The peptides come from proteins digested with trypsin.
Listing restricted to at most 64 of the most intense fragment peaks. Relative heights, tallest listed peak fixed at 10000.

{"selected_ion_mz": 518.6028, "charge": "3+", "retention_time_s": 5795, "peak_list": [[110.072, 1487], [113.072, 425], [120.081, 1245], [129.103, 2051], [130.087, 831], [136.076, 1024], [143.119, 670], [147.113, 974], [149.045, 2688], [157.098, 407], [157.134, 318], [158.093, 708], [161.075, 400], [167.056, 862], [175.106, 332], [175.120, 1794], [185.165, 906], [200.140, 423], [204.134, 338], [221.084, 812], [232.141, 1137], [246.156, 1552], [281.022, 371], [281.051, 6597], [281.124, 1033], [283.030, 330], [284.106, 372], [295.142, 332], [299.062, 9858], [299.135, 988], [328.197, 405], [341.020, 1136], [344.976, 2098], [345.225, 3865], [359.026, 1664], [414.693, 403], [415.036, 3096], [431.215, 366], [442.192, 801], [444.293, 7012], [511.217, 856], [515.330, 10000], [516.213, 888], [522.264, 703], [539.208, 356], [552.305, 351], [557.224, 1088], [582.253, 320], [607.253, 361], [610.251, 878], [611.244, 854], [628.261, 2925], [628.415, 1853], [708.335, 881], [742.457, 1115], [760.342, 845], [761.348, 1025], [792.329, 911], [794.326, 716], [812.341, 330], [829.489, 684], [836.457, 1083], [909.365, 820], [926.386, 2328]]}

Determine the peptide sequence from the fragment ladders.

Precursor m/z 518.6028, charge 3+, neutral mass 1552.787 Da.

y series, read from the C-terminus, starting from water plus a proton (19.018):
y1 175.120: +156.102 = R
y2 232.141: +57.021 = G
y3 345.225: +113.084 = L/I
y4 444.293: +99.068 = V
y5 515.330: +71.037 = A
y6 628.415: +113.085 = L/I
y7 742.457: +114.042 = N
y8 829.489: +87.032 = S
Gap from the last y ion to MH+: 724.30 = an unassigned stretch

b-ion series, N-terminus onward, starting at 1.007 (a proton):
b(n) 442.192: +441.185 = an unassigned stretch
b(n) 557.224: +115.032 = D
b(n) 628.261: +71.037 = A
b(n) 812.341: +184.080 = a mass that would fit P + S
b(n) 926.386: +114.045 = N

Given the precursor mass, the b ion at 628.261 and the y ion at 829.489 break bonds that are 97.05 apart: P

Result: <441.185>DAPSNLAVLGR, incomplete where a mass is shown. Any L could be I.

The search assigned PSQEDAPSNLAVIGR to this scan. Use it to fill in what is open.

PSQE weighs 441.186, for the gap of 441.185.
The whole peptide comes to 1552.785 Da, against 1552.787 measured.

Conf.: very high, 99%
Assigned peaks:
m/z 515.330: y5
m/z 444.293: y4
m/z 345.225: y3
m/z 628.261: b6
m/z 926.386: b9
m/z 628.415: y6
m/z 175.120: y1
m/z 232.141: y2
m/z 742.457: y7
m/z 557.224: b5
m/z 281.124: internal-PSN-H2O
m/z 299.135: internal-PSN
m/z 610.251: b6-H2O
m/z 909.365: b9-NH3
m/z 442.192: b4
m/z 794.326: b8-H2O
m/z 158.093: y1-NH3
m/z 829.489: y8
m/z 157.098: a2
m/z 328.197: y3-NH3
m/z 539.208: b5-H2O
m/z 295.142: b3-H2O
m/z 812.341: b8